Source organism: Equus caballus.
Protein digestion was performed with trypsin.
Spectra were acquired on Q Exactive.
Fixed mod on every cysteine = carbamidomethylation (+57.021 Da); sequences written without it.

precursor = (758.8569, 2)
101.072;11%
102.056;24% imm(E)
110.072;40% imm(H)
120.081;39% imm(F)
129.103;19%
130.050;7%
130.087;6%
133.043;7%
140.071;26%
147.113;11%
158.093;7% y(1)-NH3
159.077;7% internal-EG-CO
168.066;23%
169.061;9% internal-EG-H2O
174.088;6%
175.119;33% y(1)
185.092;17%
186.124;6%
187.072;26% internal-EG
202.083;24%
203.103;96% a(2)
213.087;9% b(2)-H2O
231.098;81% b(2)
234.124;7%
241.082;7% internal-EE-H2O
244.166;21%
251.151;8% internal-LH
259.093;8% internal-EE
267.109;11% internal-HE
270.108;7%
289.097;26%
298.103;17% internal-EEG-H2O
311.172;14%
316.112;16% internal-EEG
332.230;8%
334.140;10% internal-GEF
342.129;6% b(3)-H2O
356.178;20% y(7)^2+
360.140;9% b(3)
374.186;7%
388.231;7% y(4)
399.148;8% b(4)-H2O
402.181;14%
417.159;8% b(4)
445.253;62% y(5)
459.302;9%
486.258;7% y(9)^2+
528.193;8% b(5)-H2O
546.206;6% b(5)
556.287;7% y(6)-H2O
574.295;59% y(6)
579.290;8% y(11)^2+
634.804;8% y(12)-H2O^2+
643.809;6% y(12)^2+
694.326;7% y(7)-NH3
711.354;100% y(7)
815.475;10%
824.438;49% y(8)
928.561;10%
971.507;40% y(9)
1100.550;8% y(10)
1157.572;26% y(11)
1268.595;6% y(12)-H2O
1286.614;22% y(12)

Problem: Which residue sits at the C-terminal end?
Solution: Arginine, symbol R.

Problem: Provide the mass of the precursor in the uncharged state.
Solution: M = (m/z − 1.00728) × 2 = 1515.699 Da.

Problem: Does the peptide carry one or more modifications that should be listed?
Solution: Modifications to report: none.

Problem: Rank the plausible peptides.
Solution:
1) TEEGEFLHEGGGVR [very strong]

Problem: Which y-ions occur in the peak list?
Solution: y1, y4, y5, y6, y7, y8, y9, y10, y11 and y12.

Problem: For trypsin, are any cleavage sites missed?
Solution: The peptide contains none.